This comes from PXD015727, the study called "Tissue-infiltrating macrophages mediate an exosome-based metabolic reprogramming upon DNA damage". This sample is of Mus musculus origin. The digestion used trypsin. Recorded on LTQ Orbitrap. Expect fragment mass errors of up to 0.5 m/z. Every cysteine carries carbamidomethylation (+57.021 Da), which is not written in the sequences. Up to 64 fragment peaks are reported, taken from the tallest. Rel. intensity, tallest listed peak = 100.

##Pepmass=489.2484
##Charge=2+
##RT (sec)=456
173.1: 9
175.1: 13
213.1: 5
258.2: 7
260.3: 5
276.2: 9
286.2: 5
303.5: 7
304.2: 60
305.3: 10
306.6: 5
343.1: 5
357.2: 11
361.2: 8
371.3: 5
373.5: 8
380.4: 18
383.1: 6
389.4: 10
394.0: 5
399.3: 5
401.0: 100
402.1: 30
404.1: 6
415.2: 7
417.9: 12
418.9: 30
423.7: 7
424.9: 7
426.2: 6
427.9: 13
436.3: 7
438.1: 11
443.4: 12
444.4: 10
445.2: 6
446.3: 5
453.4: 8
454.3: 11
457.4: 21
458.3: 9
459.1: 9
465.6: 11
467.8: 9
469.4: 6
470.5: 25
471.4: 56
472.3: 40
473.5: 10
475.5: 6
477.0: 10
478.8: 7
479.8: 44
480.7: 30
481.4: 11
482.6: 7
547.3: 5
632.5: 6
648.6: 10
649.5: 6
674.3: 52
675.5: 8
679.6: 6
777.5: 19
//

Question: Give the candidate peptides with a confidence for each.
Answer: TVETKDER
Confidence: confident

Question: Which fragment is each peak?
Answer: 175.1 [y1]; 304.2 [y2]; 547.3 [y4]; 777.5 [y6]; 389.4 [y6 2+]; 674.3 [b6]; 286.2 [y2-H2O]; 173.1 [a2]; 479.8 [precursor-H2O 2+]; 675.5 [b6 isotope]

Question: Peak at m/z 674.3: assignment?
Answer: The ion b6 gives the peak at m/z 674.3; it corresponds to the first 6 residues (TVETKD), charge 1+.